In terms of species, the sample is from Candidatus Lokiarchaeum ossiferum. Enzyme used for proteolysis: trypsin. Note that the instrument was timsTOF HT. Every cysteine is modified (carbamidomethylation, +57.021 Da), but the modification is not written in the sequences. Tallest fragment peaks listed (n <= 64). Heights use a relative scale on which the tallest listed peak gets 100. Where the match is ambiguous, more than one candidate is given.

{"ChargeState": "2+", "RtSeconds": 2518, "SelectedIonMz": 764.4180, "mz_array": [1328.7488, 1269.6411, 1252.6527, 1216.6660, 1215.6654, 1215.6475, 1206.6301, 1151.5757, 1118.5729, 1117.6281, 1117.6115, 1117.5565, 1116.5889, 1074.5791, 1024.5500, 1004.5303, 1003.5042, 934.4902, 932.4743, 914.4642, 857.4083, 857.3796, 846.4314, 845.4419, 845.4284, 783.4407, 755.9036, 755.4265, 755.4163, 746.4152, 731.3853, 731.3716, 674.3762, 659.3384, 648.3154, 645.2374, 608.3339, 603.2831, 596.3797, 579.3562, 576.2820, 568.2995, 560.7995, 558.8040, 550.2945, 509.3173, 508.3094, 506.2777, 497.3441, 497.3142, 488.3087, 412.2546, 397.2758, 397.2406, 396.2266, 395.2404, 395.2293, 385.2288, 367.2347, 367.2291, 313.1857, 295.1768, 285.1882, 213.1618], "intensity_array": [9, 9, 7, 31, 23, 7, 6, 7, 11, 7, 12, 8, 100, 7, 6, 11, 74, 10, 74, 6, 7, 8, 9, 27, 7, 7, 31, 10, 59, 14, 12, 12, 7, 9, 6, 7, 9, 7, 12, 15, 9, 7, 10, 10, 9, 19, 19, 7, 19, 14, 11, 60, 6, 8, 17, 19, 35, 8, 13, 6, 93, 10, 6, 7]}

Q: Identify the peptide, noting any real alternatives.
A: QALVLASNGADEVIK
Confidence: confident
Next best: nothing close

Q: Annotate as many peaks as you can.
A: int. LV (213.1618), a_3 (285.1882), b_3-H2O (295.1768), b_3 (313.1857), b_4-NH3 (395.2293), b_4 (412.2546), y_4 (488.3087), b_5-NH3 (508.3094), y_11-NH3++ (550.2945), y_11++ (558.8040), b_6-NH3 (579.3562), b_6 (596.3797), y_12++ (608.3339), y_6 (674.3762), y_7 (731.3853), p-H2O++ (755.4163), p-NH3++ (755.9036), y_8 (845.4419), y_9-H2O (914.4642), y_9 (932.4743), y_10 (1003.5042), y_11 (1116.5889), b_12-H2O (1151.5757), y_12 (1215.6654), y_12 13C (1216.6660), y_13 (1328.7488)